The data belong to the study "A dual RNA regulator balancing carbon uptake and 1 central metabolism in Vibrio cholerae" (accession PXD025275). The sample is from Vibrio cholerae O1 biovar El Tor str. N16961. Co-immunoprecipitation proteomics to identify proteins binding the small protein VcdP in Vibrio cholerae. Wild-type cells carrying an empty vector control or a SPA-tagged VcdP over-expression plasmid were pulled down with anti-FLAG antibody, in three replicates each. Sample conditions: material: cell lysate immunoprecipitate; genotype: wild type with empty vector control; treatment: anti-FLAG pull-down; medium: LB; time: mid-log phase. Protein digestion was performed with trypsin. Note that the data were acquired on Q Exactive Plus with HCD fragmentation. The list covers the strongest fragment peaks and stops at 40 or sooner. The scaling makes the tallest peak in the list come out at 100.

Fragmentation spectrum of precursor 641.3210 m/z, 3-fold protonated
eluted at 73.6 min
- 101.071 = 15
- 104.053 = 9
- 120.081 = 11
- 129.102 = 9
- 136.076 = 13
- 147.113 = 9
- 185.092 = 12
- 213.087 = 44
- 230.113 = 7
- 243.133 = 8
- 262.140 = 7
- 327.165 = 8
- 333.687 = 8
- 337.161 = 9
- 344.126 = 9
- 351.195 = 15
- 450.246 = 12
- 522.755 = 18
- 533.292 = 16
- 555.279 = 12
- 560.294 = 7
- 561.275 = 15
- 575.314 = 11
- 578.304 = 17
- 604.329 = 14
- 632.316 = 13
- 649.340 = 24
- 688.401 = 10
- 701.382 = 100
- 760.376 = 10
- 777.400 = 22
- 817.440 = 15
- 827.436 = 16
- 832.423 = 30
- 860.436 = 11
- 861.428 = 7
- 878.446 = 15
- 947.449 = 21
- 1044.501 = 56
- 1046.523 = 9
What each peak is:
y1: 147.113
y2: 262.140
y5: 533.292
y6: 604.329
y7: 701.382
y7 2+: 351.195
y8: 832.423
y9: 947.449
y10: 1044.501
y10 2+: 522.755
b3: 337.161
b4: 450.246
b5: 578.304
b6: 649.340
b7: 777.400
b8: 878.446
y1-H2O: 129.102
b5-H2O: 560.294
b5-NH3: 561.275
b6-NH3: 632.316
b7-NH3: 760.376
b8-H2O: 860.436
b8-NH3: 861.428
a1: 101.071
int PD-CO: 185.092
int PD: 213.087
int QT: 230.113
int QTP: 327.165
int PDM: 344.126
int PASALD: 555.279
immonium M: 104.053
Call: QAHLQAQTPDMPASALDK
How sure: 0.99
Mods: none | Molecular formula: C81H132N24O28S | Theoretical neutral mass: 1920.9364 Da | Error: +2.5 ppm | Bonds covered: 13 of 17 | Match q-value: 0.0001 | Organism: Vibrio cholerae | Residues whose order the peaks leave open: Q1-H3, S14-L16